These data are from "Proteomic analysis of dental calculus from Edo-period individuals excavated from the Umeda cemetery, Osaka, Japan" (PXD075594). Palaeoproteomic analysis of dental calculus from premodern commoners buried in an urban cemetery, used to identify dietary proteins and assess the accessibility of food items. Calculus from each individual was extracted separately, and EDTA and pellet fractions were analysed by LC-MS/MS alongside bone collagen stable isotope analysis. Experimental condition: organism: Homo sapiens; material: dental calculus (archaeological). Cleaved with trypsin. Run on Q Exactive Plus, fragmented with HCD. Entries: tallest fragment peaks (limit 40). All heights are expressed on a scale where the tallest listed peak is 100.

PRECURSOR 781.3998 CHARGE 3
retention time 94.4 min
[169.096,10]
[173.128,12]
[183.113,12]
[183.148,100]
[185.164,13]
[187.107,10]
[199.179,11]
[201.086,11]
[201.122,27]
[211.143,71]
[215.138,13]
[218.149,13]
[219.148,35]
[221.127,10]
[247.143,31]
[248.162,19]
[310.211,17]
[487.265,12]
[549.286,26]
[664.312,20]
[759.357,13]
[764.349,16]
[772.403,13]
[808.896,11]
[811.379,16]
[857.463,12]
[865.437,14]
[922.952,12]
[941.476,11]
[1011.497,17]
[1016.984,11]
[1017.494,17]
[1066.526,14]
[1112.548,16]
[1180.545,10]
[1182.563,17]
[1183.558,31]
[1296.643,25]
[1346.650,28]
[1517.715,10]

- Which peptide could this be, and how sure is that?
  PIVSTDIVGNPHTSIFDATETK
Conf.: very high, 99%
Other possibilities: n/a

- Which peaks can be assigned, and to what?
  248.16: y2 +TK | 549.29: y5 +ATE | 664.31: y6 +D | 811.38: y7 +F | 1011.50: y9 +SI | 1112.55: y10 +T | 1346.65: y12 +PH | 1517.72: y14 +GN | 759.36: y14(2+) | 808.90: y15(2+) +V | 865.44: y16(2+) +I | 922.95: y17(2+) +D | 1016.98: y19(2+) +ST | 1066.53: y20(2+) +V | 211.14: b2 +PI | 310.21: b3 +V | 183.15: a2 | 169.10: internal VS-H2O | 173.13: internal SI-CO | 183.11: internal SI-H2O | 187.11: internal VS | 201.12: internal SI | 1017.49: y19(2+) M+1

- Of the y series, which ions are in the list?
  y2, y5, y6, y7, y9, y10, y12, y14, y15, y16, y17, y19 and y20.

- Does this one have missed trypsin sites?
  It has none.

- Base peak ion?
  m/z: 183.148 | Ion: a2 | Description: the first 2 residues (PI), charge 1+, minus CO